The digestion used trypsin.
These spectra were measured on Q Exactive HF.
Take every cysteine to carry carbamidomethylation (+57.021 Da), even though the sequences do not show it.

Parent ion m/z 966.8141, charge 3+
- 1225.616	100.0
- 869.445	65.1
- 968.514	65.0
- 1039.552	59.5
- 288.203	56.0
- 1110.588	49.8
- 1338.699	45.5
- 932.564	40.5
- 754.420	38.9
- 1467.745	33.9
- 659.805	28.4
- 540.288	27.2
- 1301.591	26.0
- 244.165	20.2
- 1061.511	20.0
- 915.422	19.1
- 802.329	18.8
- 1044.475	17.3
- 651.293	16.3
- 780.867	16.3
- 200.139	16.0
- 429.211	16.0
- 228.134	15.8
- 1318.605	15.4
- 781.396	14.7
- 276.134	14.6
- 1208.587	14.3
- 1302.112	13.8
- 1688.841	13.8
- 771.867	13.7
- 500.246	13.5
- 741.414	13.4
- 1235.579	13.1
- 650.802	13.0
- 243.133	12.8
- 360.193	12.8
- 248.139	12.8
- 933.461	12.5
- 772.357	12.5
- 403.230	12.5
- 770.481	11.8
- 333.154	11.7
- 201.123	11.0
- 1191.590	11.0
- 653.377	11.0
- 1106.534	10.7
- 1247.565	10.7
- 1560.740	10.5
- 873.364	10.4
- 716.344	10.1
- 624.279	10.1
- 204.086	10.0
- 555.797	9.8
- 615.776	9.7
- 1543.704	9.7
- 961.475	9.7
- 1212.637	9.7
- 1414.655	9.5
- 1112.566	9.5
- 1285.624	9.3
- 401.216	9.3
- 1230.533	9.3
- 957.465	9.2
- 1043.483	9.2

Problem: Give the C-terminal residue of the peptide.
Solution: R (arginine).

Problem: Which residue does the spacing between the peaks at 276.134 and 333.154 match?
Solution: Gap of 57.020 observed, consistent with residue mass 57.021 for glycine (G).

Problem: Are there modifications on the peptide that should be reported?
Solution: Modifications to report: none.

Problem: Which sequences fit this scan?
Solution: QFGLAGKDDWEALEIDAAVDTIHDLR [0.99]

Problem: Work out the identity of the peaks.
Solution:
- y2, 288.203
- y3, 403.230
- y4, 540.288
- y5, 653.377
- y6, 754.420
- y7, 869.445
- y8, 968.514
- y9, 1039.552
- y10, 1110.588
- y10++, 555.797
- y11, 1225.616
- y12, 1338.699
- y13, 1467.745
- y21++, 1191.590
- b2, 276.134
- b3, 333.154
- b11, 1247.565
- b12, 1318.605
- b12++, 659.805
- b13++, 716.344
- b14, 1560.740
- b14++, 780.867
- y11-NH3, 1208.587
- b4-NH3, 429.211
- b5-NH3, 500.246
- b9-NH3, 915.422
- b11-NH3, 1230.533
- b11-NH3++, 615.776
- b12-NH3, 1301.591
- b12-H2O++, 650.802
- b12-NH3++, 651.293
- b13-NH3, 1414.655
- b14-NH3, 1543.704
- b14-H2O++, 771.867
- b14-NH3++, 772.357
- a2, 248.139
- int LE, 243.133

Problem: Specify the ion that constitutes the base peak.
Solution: m/z: 1225.616 | Ion: y11 | Description: the last 11 residues (DAAVDTIHDLR), charge 1+

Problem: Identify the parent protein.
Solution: glutathione transferase (100117248, A0A7M7H2A7), residues 74 to 99.

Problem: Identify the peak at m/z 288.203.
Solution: For m/z 288.203, the assignment is y2: the last 2 residues (LR), charge 1+.